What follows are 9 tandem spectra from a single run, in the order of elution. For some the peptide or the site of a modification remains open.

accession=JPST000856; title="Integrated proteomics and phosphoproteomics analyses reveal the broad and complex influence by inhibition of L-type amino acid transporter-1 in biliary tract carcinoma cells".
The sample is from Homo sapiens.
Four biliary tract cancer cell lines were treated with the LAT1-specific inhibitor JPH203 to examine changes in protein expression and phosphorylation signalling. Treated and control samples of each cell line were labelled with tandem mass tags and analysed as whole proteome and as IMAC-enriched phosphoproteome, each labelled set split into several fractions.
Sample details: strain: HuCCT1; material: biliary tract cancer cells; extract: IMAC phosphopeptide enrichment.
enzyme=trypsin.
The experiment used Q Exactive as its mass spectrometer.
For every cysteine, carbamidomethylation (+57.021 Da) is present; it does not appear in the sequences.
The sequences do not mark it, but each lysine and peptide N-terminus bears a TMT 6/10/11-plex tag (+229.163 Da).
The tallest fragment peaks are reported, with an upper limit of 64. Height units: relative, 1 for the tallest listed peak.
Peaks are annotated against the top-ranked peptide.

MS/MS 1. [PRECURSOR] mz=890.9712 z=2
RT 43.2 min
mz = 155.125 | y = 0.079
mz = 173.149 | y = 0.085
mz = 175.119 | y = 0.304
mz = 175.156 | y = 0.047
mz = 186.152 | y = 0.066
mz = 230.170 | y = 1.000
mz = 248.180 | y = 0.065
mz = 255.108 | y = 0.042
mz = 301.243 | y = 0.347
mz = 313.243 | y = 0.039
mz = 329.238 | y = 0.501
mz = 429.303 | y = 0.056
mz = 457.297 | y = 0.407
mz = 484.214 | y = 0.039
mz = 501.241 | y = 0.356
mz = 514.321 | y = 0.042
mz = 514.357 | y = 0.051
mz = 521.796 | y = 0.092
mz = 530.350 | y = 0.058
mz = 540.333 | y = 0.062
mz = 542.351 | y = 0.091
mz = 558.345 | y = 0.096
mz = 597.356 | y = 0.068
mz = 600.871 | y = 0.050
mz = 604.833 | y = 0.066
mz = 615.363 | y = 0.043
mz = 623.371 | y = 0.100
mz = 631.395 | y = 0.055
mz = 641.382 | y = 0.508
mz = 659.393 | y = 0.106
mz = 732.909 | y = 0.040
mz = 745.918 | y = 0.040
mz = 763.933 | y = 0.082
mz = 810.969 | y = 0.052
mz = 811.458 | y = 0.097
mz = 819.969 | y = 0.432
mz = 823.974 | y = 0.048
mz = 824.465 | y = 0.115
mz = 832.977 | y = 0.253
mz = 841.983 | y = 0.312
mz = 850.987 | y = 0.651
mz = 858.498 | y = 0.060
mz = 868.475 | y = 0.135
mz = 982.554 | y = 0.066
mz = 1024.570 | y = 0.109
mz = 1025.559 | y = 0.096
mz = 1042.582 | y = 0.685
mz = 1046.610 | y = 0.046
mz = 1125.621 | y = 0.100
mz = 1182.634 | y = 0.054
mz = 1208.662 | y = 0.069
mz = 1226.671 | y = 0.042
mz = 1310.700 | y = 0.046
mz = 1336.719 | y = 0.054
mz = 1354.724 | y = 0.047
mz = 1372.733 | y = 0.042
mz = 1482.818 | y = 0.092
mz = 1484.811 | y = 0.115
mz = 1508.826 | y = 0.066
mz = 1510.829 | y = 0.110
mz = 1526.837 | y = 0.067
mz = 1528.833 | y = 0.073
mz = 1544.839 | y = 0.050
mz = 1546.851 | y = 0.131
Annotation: 175.119 = y1 | 230.170 = intact tag | 301.243 = a1 | 329.238 = b1 | 429.303 = a2 | 457.297 = b2 | 484.214 = y5-NH3 | 501.241 = y5 | 521.796 = y8²⁺ | 530.350 = a3 | 540.333 = b3-H2O | 542.351 = internal PSK | 558.345 = b3 | 641.382 = b4-H3PO4 | 841.983 = p-H3PO4²⁺ | 858.498 = y6 | 1024.570 = y8-H2O | 1025.559 = y8-NH3 | 1042.582 = y8 | 1125.621 = y9-H3PO4 | 1226.671 = y10-H3PO4 | 1354.724 = y11-H3PO4
Possible identities:
  VQTT[+79.9663]PSKPGGDR, very high
Modifications: phosphorylation on T4
Elemental formula: C67[13C]8H128N19[15N]2O26P
Calculated monoisotopic mass: 1779.9286 Da
Species: Homo sapiens

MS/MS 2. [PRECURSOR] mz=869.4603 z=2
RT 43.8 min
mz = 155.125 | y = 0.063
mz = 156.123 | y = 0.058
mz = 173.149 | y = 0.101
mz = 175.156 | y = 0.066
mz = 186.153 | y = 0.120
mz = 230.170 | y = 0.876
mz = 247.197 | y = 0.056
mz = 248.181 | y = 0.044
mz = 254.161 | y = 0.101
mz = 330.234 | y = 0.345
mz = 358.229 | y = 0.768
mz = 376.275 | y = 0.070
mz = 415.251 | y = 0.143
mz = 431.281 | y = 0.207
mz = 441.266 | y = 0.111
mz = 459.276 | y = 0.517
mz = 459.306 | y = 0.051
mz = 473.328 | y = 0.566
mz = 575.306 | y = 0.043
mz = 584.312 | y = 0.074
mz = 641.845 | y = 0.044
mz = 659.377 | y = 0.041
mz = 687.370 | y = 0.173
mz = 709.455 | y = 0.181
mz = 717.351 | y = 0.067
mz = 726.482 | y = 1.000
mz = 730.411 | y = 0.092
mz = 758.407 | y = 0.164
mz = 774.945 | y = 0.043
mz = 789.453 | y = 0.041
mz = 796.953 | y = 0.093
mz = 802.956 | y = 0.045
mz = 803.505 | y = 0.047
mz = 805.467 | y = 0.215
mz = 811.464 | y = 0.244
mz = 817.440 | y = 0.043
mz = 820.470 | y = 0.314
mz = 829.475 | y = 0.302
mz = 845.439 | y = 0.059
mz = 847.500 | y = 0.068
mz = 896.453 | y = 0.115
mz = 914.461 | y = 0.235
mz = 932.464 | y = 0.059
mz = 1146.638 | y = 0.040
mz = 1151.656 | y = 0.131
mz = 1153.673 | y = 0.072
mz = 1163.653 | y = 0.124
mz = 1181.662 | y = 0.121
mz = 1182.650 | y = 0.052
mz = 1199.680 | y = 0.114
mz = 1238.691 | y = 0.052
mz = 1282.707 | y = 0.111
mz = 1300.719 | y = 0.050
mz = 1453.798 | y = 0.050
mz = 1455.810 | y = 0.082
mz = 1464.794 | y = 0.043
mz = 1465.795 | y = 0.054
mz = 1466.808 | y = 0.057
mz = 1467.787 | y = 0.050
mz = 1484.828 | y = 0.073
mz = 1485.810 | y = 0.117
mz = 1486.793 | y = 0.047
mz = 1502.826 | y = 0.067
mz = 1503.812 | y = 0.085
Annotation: 230.170 = intact tag | 254.161 = internal PR | 330.234 = a1 | 358.229 = b1 | 376.275 = y1 | 431.281 = a2 | 441.266 = b2-H2O | 459.276 = b2 | 473.328 = y2 | 584.312 = b9-H3PO4²⁺ | 659.377 = a4 | 687.370 = b4 | 709.455 = y4-NH3 | 726.482 = y4 | 730.411 = a5 | 758.407 = b5 | 817.440 = a6 | 820.470 = p-H3PO4²⁺ | 845.439 = b6 | 914.461 = b7-H3PO4 | 1181.662 = y9-H3PO4 | 1282.707 = y10-H3PO4
Possible identities:
  QTPMASS[+79.9663]PRPK, very high
Modifications: phosphorylation on S7
Elemental formula: C66[13C]8H127N18[15N]2O23PS
Calculated monoisotopic mass: 1736.9050 Da
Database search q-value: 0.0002
Species: Homo sapiens

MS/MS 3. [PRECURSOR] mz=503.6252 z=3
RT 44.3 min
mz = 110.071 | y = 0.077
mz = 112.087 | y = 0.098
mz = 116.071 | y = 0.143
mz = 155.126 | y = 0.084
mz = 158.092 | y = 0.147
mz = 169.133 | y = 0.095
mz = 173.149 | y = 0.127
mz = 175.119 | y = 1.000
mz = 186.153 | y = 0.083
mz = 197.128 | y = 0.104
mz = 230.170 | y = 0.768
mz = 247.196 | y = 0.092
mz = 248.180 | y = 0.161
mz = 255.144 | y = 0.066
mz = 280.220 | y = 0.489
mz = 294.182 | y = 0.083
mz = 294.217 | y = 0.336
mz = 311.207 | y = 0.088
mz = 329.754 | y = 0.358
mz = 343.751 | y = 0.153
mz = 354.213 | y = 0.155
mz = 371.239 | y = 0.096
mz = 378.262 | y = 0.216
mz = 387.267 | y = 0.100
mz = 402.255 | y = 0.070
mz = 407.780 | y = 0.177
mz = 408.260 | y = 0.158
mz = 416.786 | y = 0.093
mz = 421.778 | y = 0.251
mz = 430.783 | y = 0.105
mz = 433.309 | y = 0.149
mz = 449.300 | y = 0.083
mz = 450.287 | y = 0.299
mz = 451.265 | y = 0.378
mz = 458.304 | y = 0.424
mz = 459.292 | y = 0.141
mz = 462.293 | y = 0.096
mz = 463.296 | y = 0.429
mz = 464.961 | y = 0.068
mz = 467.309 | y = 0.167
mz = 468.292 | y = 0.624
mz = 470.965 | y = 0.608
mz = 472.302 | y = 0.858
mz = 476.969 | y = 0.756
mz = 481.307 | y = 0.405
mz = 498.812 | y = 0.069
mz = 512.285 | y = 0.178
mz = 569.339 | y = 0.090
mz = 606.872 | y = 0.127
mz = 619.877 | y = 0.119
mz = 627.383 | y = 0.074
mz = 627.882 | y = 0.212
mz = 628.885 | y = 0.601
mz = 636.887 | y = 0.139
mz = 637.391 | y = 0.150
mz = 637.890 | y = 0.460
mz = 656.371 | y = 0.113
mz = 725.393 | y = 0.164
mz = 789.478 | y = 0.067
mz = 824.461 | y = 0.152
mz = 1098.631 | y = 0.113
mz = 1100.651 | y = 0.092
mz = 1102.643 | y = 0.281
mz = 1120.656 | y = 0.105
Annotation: 112.087 = imm. R-NH3 | 158.092 = y1-NH3 | 175.119 = y1 | 230.170 = intact tag | 294.182 = internal PPV | 294.217 = b1²⁺ | 343.751 = b2²⁺ | 354.213 = y3-NH3 | 371.239 = y3 | 378.262 = b3-H3PO4²⁺ | 421.778 = b4-H3PO4²⁺ | 451.265 = y4-NH3 | 468.292 = y4 | 470.965 = p-H3PO4³⁺ | 472.302 = b5-H3PO4²⁺ | 512.285 = b5-H2O²⁺ | 569.339 = y5 | 656.371 = y6 | 725.393 = y7-H3PO4 | 824.461 = y8-H3PO4
Possible identities:
  KVS[+79.9663]STPPVR, high
  KVSS[+79.9663]TPPVR, very low
Modifications: phosphorylation on S3
Elemental formula: C58[13C]8H116N15[15N]2O20P
Calculated monoisotopic mass: 1507.8529 Da
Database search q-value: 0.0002
Species: Homo sapiens

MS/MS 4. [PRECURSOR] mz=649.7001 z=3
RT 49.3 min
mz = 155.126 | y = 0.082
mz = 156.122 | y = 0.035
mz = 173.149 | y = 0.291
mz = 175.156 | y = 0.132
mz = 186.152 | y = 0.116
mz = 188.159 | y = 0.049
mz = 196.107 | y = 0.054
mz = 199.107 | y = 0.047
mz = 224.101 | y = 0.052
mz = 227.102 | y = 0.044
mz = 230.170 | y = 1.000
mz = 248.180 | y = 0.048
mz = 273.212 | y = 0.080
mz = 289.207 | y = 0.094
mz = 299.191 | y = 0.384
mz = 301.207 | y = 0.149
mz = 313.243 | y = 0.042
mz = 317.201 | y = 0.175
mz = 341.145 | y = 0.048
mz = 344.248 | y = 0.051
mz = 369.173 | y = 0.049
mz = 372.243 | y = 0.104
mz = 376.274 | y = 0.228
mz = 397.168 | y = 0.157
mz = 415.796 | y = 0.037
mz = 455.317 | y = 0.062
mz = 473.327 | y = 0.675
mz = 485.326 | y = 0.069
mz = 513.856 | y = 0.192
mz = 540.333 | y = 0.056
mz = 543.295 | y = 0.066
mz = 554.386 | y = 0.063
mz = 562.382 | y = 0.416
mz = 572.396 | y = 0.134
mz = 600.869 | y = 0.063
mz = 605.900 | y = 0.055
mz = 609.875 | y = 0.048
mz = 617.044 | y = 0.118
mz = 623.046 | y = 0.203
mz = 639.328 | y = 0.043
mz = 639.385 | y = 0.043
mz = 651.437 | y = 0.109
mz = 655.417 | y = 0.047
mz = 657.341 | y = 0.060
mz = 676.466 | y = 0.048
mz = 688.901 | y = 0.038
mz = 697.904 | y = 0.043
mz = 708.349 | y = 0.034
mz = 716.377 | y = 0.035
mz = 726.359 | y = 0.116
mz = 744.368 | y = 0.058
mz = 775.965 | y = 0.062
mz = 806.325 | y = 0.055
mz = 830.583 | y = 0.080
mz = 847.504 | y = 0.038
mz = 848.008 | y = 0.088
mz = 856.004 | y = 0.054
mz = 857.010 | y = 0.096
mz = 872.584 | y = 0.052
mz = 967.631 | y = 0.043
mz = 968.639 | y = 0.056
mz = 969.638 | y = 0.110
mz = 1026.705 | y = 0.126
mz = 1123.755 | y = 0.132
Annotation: 230.170 = intact tag | 341.145 = internal PEN | 369.173 = a1 | 376.274 = y1 | 397.168 = b1 | 415.796 = y3²⁺ | 455.317 = y2-H2O | 473.327 = y2 | 513.856 = y5²⁺ | 554.386 = internal PVK | 562.382 = y6²⁺ | 605.900 = y7²⁺ | 617.044 = p-H3PO4³⁺ | 639.328 = b4-H3PO4 | 651.437 = internal PPVK | 688.901 = b9-H3PO4²⁺ | 726.359 = b5-H3PO4 | 775.965 = y10²⁺ | 806.325 = b5-H2O | 830.583 = y3 | 1026.705 = y5 | 1123.755 = y6
Possible identities:
  S[+79.9663]PENSPPVKPK, moderate
  SPENS[+79.9663]PPVKPK, very low
Species: Homo sapiens

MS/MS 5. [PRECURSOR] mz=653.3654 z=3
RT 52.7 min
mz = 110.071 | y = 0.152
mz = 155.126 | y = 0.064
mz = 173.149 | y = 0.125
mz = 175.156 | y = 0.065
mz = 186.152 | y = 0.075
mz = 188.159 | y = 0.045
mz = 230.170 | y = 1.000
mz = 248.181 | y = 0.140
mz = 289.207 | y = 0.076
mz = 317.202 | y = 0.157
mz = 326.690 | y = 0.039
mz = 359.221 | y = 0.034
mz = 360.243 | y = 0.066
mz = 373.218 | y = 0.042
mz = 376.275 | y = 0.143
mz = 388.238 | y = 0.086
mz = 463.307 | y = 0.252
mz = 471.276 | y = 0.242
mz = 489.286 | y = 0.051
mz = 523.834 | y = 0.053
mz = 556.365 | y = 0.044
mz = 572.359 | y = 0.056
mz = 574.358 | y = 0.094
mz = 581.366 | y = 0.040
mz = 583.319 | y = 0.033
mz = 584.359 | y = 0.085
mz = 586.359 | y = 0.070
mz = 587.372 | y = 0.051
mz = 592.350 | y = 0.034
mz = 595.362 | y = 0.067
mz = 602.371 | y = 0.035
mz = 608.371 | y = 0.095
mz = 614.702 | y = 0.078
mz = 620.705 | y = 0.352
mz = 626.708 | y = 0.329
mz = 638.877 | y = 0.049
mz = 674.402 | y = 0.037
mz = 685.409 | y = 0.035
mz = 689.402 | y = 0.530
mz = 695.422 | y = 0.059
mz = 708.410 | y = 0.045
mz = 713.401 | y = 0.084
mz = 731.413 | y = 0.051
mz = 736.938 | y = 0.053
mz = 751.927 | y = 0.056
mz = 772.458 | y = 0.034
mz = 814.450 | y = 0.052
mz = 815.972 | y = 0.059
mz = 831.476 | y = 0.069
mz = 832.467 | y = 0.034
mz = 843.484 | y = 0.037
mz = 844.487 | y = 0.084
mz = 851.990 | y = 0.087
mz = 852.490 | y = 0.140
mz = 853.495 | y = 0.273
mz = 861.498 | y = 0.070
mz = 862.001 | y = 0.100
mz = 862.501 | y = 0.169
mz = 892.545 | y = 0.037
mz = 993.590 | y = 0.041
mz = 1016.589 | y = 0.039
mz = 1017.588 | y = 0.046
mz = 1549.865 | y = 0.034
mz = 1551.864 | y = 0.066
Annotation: 230.170 = intact tag | 289.207 = a1 | 317.202 = b1 | 360.243 = a2 | 376.275 = y1 | 388.238 = b2 | 463.307 = y2 | 471.276 = b3-H3PO4 | 523.834 = y5²⁺ | 556.365 = internal TKP | 574.358 = y6²⁺ | 584.359 = b4-H3PO4 | 586.359 = b7-H3PO4²⁺ | 592.350 = y3 | 620.705 = p-H3PO4³⁺ | 638.877 = y7²⁺ | 685.409 = internal ETKP | 689.402 = y4 | 695.422 = y8²⁺ | 713.401 = b5-H3PO4 | 736.938 = y9-H3PO4²⁺ | 772.458 = y10-H3PO4²⁺ | 814.450 = b6-H3PO4
Possible identities:
  SAT[+79.9663]LETKPESK, low
  SATLET[+79.9663]KPESK, low
Species: Homo sapiens

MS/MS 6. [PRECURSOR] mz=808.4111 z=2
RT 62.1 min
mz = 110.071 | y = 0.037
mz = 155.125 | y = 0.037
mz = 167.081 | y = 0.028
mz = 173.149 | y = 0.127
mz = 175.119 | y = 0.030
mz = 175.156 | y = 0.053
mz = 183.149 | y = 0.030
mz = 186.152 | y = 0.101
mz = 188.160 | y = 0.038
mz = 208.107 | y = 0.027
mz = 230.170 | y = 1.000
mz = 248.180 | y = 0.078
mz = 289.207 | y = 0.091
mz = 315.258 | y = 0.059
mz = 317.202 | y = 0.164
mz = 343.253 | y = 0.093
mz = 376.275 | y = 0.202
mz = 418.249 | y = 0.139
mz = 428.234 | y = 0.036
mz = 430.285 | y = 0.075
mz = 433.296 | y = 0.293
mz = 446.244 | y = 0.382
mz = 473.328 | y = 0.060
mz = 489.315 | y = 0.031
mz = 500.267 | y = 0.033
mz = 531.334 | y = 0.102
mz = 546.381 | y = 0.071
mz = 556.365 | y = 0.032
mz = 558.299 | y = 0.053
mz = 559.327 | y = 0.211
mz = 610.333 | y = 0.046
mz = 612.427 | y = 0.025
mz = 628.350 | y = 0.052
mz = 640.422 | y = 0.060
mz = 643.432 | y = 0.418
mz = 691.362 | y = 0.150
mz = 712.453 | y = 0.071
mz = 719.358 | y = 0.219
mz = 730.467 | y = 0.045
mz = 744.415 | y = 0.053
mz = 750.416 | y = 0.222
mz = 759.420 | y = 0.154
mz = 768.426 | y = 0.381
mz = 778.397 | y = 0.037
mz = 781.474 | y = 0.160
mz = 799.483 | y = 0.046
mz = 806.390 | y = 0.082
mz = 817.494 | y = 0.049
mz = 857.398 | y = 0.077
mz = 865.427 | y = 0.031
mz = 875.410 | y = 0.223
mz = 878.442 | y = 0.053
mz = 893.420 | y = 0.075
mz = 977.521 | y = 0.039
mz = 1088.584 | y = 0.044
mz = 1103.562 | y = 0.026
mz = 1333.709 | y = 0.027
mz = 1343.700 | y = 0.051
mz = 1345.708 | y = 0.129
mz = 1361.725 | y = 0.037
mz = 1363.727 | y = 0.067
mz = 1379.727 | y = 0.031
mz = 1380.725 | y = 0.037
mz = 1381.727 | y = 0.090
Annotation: 230.170 = intact tag | 289.207 = a1 | 317.202 = b1 | 376.275 = y1 | 418.249 = a2 | 428.234 = b2-H2O | 433.296 = y2 | 446.244 = b2 | 531.334 = a3 | 546.381 = y3 | 559.327 = b3 | 643.432 = y4 | 691.362 = a4 | 712.453 = y5-H3PO4 | 719.358 = b4 | 759.420 = p-H3PO4²⁺ | 778.397 = a5 | 799.483 = y6-H3PO4 | 806.390 = b5 | 875.410 = b6-H3PO4
Possible identities:
  SELCSS[+79.9663]PLGK, high
Modifications: phosphorylation on S6
Elemental formula: C60[13C]8H117N14[15N]2O24PS
Calculated monoisotopic mass: 1614.8094 Da
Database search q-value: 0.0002
Species: Homo sapiens

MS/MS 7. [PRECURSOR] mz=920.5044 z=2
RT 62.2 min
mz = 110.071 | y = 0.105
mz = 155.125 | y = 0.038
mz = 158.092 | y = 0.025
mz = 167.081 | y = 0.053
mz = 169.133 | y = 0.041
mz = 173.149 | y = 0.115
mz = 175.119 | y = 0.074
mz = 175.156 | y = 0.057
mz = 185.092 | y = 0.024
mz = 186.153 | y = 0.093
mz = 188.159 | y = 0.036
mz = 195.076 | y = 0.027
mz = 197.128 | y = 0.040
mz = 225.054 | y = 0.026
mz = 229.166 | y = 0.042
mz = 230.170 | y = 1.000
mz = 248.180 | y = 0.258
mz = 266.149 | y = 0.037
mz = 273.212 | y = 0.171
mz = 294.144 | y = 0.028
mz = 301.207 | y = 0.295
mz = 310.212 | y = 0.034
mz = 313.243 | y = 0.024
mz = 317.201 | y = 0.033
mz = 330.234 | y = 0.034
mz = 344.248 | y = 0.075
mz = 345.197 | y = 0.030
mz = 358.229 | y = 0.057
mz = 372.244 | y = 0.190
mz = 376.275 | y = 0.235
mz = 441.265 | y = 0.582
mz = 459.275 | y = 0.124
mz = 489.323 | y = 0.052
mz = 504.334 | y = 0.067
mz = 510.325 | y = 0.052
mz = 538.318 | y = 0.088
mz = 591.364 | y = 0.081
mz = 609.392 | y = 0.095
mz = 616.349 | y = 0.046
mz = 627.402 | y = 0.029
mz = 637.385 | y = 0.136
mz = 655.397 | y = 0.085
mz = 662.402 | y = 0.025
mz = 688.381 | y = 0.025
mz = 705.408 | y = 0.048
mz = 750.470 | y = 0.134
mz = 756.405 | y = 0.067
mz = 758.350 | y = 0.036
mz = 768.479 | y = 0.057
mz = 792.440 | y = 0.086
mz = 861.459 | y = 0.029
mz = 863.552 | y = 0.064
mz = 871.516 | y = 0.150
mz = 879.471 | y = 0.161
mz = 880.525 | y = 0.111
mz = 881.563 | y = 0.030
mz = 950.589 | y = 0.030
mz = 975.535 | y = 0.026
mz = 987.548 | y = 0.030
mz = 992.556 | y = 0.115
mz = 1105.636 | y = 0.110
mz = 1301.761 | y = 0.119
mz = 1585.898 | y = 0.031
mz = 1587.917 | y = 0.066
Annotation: 169.133 = internal PV-CO | 197.128 = internal PV | 230.170 = intact tag | 273.212 = a1 | 301.207 = b1 | 310.212 = internal PVL | 344.248 = a2 | 372.244 = b2 | 376.275 = y1 | 441.265 = b3-H3PO4 | 504.334 = y2 | 510.325 = internal PVLLS | 538.318 = b4-H3PO4 | 591.364 = y3 | 637.385 = b5-H3PO4 | 688.381 = y4-NH3 | 705.408 = y4 | 750.470 = b6-H3PO4 | 792.440 = y5 | 861.459 = y6-H2O | 863.552 = b7-H3PO4 | 871.516 = p-H3PO4²⁺ | 879.471 = y6 | 950.589 = b8-H3PO4 | 975.535 = y7-NH3 | 992.556 = y7 | 1105.636 = y8 | 1301.761 = y10
Possible identities:
  AAS[+79.9663]PVLLSSNSQK, very high
Modifications: phosphorylation on S3
Elemental formula: C71[13C]8H137N18[15N]2O27P
Calculated monoisotopic mass: 1838.9909 Da
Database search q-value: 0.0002
Species: Homo sapiens

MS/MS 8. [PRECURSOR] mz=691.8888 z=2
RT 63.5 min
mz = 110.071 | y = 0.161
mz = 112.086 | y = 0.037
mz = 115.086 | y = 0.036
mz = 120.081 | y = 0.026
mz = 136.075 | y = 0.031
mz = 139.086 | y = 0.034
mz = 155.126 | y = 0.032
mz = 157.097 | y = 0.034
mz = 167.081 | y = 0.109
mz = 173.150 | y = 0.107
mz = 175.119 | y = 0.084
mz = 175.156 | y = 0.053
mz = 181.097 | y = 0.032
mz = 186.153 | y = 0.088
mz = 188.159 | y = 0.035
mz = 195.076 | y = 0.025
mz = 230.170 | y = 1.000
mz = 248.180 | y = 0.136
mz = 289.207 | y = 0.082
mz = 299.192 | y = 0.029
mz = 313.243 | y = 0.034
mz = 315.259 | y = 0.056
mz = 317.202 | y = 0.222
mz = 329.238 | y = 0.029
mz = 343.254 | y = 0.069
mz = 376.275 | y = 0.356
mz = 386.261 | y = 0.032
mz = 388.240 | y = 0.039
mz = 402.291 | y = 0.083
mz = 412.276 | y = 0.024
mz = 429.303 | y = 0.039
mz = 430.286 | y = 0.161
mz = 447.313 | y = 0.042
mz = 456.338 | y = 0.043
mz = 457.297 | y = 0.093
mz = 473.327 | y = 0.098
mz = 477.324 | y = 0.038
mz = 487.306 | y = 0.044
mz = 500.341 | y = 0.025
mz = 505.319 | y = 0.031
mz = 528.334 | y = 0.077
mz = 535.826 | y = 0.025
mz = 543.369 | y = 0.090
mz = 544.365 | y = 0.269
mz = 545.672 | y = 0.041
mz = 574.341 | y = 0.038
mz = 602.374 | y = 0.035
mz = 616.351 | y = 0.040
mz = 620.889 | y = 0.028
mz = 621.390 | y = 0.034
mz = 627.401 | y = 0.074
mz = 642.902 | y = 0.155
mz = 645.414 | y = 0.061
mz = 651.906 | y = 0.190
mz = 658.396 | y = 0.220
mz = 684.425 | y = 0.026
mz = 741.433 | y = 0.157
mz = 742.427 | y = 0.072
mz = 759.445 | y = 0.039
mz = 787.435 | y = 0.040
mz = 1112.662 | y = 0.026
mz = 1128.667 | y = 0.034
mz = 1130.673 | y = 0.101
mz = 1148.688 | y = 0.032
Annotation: 230.170 = intact tag | 289.207 = a1 | 317.202 = b1 | 376.275 = y1 | 402.291 = a2 | 412.276 = b2-H2O | 429.303 = y2-H2O | 430.286 = b2 | 447.313 = y2 | 543.369 = b3 | 544.365 = y3 | 627.401 = y4-H3PO4 | 642.902 = p-H3PO4²⁺ | 658.396 = b4 | 741.433 = b5-H3PO4 | 742.427 = y5-H3PO4
Possible identities:
  SLLDT[+79.9663]PAK, very high
Modifications: phosphorylation on T5
Elemental formula: C53[13C]8H106N11[15N]2O20P
Calculated monoisotopic mass: 1381.7624 Da
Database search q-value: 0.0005
Species: Homo sapiens

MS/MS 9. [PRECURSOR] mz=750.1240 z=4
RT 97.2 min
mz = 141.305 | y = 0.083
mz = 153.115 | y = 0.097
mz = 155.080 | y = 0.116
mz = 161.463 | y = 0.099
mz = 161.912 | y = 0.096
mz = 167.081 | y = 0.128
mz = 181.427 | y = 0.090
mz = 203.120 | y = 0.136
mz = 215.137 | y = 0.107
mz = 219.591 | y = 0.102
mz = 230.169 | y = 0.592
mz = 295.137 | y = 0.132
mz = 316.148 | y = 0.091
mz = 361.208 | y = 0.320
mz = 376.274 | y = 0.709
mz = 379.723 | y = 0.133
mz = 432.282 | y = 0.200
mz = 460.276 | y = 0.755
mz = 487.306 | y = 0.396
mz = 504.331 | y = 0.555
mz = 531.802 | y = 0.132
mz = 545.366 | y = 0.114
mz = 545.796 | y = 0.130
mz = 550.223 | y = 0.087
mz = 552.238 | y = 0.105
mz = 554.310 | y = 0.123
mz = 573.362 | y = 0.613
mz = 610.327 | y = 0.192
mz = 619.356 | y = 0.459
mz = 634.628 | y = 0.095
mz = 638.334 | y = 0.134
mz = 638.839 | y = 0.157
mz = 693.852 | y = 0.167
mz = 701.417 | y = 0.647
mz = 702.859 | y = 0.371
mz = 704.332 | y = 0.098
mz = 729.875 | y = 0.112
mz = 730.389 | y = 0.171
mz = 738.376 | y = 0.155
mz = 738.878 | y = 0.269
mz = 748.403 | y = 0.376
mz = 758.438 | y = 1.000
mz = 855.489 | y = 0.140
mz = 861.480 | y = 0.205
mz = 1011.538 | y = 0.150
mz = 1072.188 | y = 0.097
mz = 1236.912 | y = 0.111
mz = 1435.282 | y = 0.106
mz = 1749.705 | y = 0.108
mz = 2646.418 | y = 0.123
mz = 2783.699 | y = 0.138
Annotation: 155.080 = internal GP | 230.169 = intact tag | 316.148 = internal VTD | 361.208 = b1 | 376.274 = y1 | 432.282 = a2 | 460.276 = b2 | 487.306 = y2-NH3 | 504.331 = y2 | 545.366 = a3 | 573.362 = b3 | 619.356 = y3 | 701.417 = b4 | 730.389 = y4-H2O | 748.403 = y4 | 758.438 = b5 | 855.489 = b6 | 861.480 = y5 | 1011.538 = b8-H3PO4
Possible identities:
  MVIQGPSS[+79.9663]PQGEAMVTDVLEDQK, moderate
  MVIQGPS[+79.9663]SPQGEAMVTDVLEDQK, very low
Species: Homo sapiens